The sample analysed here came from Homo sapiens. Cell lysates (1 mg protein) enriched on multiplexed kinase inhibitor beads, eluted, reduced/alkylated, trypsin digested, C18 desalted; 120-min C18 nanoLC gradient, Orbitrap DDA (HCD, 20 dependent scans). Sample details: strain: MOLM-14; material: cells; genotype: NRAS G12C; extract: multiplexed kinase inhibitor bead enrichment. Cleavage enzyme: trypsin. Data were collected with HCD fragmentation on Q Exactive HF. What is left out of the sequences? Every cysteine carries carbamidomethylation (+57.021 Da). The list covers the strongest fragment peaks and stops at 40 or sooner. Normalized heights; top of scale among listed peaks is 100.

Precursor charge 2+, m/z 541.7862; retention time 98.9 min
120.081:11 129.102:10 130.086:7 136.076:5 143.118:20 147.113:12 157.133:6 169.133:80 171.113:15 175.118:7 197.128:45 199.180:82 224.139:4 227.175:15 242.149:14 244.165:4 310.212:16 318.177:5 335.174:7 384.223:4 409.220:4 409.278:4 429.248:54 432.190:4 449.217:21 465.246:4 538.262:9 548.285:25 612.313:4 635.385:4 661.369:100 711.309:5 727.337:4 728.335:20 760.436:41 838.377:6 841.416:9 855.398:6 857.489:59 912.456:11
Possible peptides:
1) GLALW(kyn)EAYR: high
Modified residues: oxidation to kynurenine on W5
Calculated monoisotopic mass: 1081.5556 Da
Precursor mass error: +2.0 ppm
Explained intensity: 16%
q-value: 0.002
Protein match: Spliceosome associated factor 3, U4/U6 recycling protein (SART3, Q15020)
Location: 224-232
Protein's organism: Homo sapiens
Order not fixed by the main ion series: G1-L2, A7-Y8
What each peak is: [(175.118, "y1"), (409.220, "y3"), (538.262, "y4"), (728.335, "y5"), (841.416, "y6"), (912.456, "y7"), (171.113, "b2"), (242.149, "b3"), (711.309, "y5-NH3"), (224.139, "b3-H2O"), (143.118, "a2"), (136.076, "immonium Y")]